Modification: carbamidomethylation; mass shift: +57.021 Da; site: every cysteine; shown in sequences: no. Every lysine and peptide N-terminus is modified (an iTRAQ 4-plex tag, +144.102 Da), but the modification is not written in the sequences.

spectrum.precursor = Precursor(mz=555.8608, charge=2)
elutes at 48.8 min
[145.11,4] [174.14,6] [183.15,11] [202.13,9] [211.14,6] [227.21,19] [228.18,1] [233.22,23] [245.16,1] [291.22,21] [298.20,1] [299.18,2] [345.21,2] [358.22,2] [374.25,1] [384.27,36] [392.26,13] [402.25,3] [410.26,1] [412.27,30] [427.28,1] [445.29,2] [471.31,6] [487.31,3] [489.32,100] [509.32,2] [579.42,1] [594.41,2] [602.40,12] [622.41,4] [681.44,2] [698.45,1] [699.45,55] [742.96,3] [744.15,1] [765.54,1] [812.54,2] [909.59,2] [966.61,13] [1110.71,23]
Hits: {"GPIPLPTK": 0.99}
Modifications: only the fixed ones | Chemical formula: C47[13C]6H91N11[15N]2O12 | Mass error: +1.6 ppm | Explained intensity: 81% | Order not shown by the fragments: none
Peaks accounted for: whole tag 145.11; a1 174.14; PI-CO internal 183.15; b1 202.13; PI internal 211.14; y1 291.22; b2 299.18; y2-H2O 374.25; a3 384.27; y2 392.26; b3 412.27; y3-H2O 471.31; y3 489.32; b4 509.32; a5 594.41; y4 602.40; b5 622.41; y5-H2O 681.44; y5 699.45; y6 812.54; y7 909.59; precursor 1110.71

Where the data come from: Species of origin: Neisseria gonorrhoeae. Experimental condition: material: cells; medium: GC agar; time: 20 h growth; extract: whole-cell lysate, tryptic peptides; itraq channels: reference strain ATCC 49226 (114) and three cephalosporin-resistant clinical isolates (115, 116, 117). Protease: trypsin. The instrument was Q Exactive.